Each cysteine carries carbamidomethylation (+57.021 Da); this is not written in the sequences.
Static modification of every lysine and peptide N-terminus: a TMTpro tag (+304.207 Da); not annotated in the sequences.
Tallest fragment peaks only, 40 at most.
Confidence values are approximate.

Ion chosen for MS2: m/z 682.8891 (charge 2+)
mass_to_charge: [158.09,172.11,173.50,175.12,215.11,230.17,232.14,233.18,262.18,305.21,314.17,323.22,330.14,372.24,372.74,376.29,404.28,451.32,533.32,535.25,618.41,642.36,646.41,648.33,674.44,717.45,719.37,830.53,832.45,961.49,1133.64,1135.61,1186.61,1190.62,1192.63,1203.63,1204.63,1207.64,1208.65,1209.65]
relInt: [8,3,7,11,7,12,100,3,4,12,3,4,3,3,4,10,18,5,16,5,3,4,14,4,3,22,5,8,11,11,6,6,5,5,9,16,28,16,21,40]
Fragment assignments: {"y1": 175.12, "y2": 232.14, "y5": 535.25, "y6": 648.33, "y7": 719.37, "y8": 832.45, "y9": 961.49, "b1": 404.28, "b2": 533.32, "b3": 646.41, "b4": 717.45, "b5": 830.53, "b8": 1133.64, "y1-NH3": 158.09, "y2-NH3": 215.11, "y3-NH3": 330.14, "a1": 376.29, "a3": 618.41, "int. ELA": 314.17, "cleaved tag": 305.21}
Possible sequences:
1. VELALTSDGR [firm]
Mods: only the fixed ones
Calculated mass: 1363.7632 Da
Mass error: +0.3 ppm
Share of listed intensity explained: 58%
Backbone bonds with an ion: 7 of 9
Precursor neutral mass: 1363.764 Da
Residues whose order the peaks leave open: T6-D8

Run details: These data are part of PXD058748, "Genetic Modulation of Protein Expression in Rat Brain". Species: Rattus norvegicus. Recorded for this sample: material: whole brain. The enzyme used for digestion was trypsin. Instrument used: Orbitrap Fusion. Fragmentation used: HCD.